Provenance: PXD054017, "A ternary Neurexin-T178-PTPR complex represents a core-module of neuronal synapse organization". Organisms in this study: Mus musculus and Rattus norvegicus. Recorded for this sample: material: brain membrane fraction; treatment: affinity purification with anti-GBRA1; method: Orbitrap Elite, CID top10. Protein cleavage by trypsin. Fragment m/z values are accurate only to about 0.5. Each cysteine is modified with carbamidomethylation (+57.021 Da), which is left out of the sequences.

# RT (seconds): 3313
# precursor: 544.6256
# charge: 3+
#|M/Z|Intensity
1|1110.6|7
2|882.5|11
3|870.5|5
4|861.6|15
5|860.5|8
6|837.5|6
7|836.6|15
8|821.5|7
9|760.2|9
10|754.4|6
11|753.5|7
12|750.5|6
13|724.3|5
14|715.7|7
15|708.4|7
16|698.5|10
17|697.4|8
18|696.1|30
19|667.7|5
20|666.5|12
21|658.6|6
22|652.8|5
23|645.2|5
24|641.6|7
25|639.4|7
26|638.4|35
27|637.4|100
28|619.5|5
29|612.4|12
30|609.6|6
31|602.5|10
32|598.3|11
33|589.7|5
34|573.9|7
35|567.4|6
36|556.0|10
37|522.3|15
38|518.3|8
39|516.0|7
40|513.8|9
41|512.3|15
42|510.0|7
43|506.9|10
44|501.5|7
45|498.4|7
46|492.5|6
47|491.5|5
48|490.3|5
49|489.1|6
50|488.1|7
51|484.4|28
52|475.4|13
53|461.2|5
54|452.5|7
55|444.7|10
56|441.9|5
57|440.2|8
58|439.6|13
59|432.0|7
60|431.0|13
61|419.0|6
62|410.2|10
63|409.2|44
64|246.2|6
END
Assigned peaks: 246.2 = y2 | 409.2 = y3 | 410.2 = y3 M+1 | 440.2 = y7(2+) | 441.9 = b8(2+) | 452.5 = b4 | 522.3 = y4 | 556.0 = b10(2+) | 567.4 = b5 | 612.4 = b11(2+) | 637.4 = y5 | 696.1 = y12(2+) | 750.5 = y6 | 753.5 = b7 | 760.2 = y13(2+) | 882.5 = b8 | 1110.6 = b10
Ranked matches:
1. LKPIDADT(fo)IDIYAR (good)
Modifications: formylation on T8; Precursor mass error: -1.0 ppm; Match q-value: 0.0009; Precursor neutral mass: 1630.855 Da